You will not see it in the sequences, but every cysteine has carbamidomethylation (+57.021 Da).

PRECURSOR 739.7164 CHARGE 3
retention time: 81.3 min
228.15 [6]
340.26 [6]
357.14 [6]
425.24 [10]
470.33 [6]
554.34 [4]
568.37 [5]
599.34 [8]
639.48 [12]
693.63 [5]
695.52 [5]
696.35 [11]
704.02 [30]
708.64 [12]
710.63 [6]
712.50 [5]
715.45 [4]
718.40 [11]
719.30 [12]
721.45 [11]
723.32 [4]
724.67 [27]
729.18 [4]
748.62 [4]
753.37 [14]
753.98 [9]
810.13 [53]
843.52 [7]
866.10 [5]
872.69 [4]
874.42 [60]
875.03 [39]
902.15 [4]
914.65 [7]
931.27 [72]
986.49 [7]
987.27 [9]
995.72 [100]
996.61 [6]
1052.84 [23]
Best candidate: INELEIVESLYAGFAQQHR
Assignment confidence: confident, 99%
PTMs: none
Elemental formula: C99H153N27O31
Theoretical neutral mass: 2216.1226 Da
Precursor mass error: +2.2 ppm
Explained intensity: 66%
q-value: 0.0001
Species: Trypanosoma brucei
Assignments: 228.15 b2, 340.26 b3-NH3, 357.14 b3, 470.33 b4, 568.37 y4, 599.34 b5, 639.48 y5 or y11^2, 704.02 y12^2, 712.50 b6, 753.37 y13^2, 810.13 y14^2, 843.52 y7, 874.42 y15^2, 914.65 y8, 931.27 y16^2, 995.72 y17^2, 1052.84 y18^2

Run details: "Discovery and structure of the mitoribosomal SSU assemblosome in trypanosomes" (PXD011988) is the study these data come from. Species: Trypanosoma brucei brucei TREU927. Recorded for this sample: strain: TREU927; material: affinity-purified mitoribosomal small subunit assembly intermediate. The proteins were cleaved with trypsin. Note that the instrument was LTQ Orbitrap Elite. Expect fragment mass errors of up to 0.5 m/z.